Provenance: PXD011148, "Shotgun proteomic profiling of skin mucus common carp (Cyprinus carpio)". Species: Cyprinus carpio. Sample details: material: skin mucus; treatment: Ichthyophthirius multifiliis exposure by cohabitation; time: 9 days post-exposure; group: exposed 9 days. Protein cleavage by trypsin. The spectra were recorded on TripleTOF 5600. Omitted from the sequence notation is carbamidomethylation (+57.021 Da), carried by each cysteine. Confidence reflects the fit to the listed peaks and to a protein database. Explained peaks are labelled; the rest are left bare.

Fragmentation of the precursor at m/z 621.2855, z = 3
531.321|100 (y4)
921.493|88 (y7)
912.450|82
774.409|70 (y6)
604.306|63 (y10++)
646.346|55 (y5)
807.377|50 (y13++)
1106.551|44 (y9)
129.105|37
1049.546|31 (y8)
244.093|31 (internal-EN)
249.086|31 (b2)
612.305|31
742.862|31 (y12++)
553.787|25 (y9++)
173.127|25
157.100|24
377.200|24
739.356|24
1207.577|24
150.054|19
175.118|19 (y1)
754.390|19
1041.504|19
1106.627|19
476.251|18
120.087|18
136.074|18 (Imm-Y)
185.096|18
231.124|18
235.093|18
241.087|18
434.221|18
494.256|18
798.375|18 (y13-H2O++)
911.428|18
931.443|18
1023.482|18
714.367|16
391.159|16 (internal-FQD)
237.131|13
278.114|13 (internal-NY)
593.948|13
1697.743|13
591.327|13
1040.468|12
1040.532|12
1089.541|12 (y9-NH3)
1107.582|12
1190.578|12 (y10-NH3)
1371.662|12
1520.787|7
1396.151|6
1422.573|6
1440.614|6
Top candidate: TM[Oxidation]ENYTGQFQDVKER
Est. probability: 99%
PTMs: oxidation on M2
Cleavages seen: 10 of 14
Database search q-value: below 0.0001
Neutral mass: 1860.835 Da
Order taken from the database: T1-M2, N4-Y5, V12-E14